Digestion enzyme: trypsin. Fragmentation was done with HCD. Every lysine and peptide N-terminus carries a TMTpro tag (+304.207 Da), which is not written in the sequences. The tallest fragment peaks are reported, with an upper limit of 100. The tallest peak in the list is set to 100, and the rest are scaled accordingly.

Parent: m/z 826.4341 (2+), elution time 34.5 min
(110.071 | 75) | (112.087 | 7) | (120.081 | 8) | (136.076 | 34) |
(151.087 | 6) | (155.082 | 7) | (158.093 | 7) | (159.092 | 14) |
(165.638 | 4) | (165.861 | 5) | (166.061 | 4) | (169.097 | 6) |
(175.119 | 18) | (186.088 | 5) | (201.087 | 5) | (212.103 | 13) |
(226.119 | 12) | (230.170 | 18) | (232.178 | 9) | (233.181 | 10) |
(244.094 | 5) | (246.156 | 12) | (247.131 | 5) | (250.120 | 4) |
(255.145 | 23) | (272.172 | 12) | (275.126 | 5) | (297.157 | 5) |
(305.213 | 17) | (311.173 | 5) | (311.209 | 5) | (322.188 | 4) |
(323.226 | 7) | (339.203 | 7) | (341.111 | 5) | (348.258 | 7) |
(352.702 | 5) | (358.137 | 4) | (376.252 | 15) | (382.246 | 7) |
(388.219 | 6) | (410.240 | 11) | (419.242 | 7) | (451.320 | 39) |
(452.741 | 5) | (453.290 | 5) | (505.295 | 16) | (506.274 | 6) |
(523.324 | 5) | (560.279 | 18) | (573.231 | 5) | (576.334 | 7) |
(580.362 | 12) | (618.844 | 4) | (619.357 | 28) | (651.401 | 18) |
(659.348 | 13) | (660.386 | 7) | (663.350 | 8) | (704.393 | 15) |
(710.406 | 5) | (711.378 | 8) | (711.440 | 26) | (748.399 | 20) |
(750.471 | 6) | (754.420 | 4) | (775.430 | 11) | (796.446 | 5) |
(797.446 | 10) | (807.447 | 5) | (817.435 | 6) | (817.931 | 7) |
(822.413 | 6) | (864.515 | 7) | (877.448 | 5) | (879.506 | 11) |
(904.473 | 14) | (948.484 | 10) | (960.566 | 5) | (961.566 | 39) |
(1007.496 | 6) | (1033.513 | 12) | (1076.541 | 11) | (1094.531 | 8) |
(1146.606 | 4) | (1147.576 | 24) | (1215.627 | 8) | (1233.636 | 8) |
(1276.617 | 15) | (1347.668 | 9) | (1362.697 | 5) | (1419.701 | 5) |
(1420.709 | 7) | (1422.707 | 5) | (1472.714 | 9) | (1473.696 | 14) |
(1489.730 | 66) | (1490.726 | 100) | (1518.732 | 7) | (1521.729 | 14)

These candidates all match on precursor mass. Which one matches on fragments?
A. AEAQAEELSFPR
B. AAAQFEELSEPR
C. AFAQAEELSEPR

Option A. Matched b and y ions per candidate: 20 for A, 4 for B and 5 for C.

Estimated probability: 99%
What each peak is: 175.119 -> y1, 272.172 -> y2, 419.242 -> y3, 506.274 -> y4, 619.357 -> y5, 748.399 -> y6, 877.448 -> y7, 948.484 -> y8, 1076.541 -> y9, 1147.576 -> y10, 1276.617 -> y11, 376.252 -> b1, 505.295 -> b2, 576.334 -> b3, 704.393 -> b4, 775.430 -> b5, 904.473 -> b6, 1033.513 -> b7, 1146.606 -> b8, 1233.636 -> b9, 158.093 -> y1-NH3, 255.145 -> y2-NH3, 1215.627 -> b9-H2O, 1362.697 -> b10-H2O, 348.258 -> a1, 817.435 -> precursor-H2O++, 817.931 -> precursor-NH3++, 112.087 -> R-NH3 immonium, 120.081 -> F immonium, 305.213 -> tag ion